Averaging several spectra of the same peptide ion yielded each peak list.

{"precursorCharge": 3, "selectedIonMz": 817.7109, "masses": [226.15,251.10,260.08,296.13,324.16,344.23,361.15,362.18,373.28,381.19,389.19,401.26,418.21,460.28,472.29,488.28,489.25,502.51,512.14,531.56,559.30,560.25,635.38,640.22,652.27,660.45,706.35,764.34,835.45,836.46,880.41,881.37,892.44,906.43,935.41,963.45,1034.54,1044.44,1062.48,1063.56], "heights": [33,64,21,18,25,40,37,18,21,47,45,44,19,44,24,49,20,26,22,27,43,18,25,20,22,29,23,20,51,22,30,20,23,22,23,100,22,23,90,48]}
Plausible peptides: {"APQYVFEAGVPVFGVC(+57.02)YGMQTM": "uncertain, 60%"}
Peak annotations: 251.10 [y2], 706.35 [b6], 906.43 [b8], 963.45 [b9], 361.15 [y3-H2O]

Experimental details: This sample is of Escherichia coli origin. Fragmentation | HCD.